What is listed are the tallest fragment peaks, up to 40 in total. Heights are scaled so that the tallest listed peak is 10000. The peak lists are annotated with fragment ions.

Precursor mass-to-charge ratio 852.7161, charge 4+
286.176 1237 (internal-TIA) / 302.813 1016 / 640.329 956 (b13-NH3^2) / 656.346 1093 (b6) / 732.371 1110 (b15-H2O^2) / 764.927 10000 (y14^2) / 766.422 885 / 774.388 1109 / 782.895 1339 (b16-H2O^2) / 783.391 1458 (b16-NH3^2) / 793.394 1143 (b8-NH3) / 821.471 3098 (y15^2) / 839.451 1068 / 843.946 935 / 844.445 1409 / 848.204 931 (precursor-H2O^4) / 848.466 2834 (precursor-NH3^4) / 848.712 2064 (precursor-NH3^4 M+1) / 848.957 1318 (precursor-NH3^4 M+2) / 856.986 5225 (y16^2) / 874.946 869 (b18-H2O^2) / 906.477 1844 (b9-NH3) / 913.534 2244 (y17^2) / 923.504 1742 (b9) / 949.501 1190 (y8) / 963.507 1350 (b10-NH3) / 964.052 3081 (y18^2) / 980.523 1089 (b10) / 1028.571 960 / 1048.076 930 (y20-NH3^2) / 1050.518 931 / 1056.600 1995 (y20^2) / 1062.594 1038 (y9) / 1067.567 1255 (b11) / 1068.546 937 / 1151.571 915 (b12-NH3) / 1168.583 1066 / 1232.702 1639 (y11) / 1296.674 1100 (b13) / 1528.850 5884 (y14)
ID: QTVNRGPGLGSTQGQTIALPAQGLIEFRDALAK - 90%
Mods: none
Theoretical neutral mass: 3406.8321 Da
Mass error: +0.9 ppm
Matched intensity: 86%
Backbone bonds with an ion: 13 of 32
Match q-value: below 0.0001
Protein match: Transcriptional activator protein Pur-alpha (Pura, P42669)
Location: 171-203
Taxon: Mus musculus
Observed mass: 3406.835 Da
Residues whose order the peaks leave open: Q1-G6, P7-L9, T12-Q13, G14-Q15, P20-Q22, G23-L24, E26-K33

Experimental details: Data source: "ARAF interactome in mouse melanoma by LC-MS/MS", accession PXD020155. Biological source: Mus musculus. Sample conditions: strain: NRAS-mutated mouse melanoma cells; material: cultured melanoma cells; medium: HAM F-12 with 10% fetal bovine serum; extract: anti-ARAF immunoprecipitation, on-bead tryptic digest. Digestion enzyme: trypsin. Instrument and fragmentation method: Q Exactive HF-X, HCD.